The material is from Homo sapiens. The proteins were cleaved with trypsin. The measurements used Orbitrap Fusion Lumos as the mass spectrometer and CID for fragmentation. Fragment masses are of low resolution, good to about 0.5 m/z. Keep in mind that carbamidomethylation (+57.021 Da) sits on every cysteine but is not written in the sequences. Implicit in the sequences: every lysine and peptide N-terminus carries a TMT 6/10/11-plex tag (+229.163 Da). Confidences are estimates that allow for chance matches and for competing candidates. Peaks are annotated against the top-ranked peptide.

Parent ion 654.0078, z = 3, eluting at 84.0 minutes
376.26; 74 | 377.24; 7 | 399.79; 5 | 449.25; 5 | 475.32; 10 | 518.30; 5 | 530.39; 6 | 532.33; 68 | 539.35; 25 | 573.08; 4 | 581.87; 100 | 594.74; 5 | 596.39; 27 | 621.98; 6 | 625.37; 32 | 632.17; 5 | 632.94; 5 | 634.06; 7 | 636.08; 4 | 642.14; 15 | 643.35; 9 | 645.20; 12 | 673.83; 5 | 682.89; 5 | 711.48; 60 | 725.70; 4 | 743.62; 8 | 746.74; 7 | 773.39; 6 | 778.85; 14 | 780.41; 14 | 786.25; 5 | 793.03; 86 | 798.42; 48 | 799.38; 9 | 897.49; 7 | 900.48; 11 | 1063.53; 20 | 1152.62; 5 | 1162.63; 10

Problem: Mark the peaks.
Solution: {"376.26": "y1", "539.35": "y2", "596.39": "y3", "798.42": "y5", "399.79": "y5^2+", "897.49": "y6", "449.25": "y6^2+", "773.39": "y11^2+", "900.48": "b6", "1063.53": "b7", "532.33": "b7^2+", "1162.63": "b8", "581.87": "b8^2+", "625.37": "b9^2+", "682.89": "b10^2+", "793.03": "b12^2+", "780.41": "y5-H2O", "673.83": "b10-H2O^2+", "711.48": "y4 or b11^2+", "377.24": "y1 13C", "799.38": "y5 13C"}

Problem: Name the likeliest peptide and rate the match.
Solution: QGELENYVSDGYK
ID confidence: 99%

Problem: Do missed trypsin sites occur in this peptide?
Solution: Count: 0.

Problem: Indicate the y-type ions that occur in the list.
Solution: y1, y2, y3, y5, y6 and y11.

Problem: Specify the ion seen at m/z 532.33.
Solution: The annotation at m/z 532.33 is b7^2+, which stands for the first 7 residues (QGELENY), charge 2+.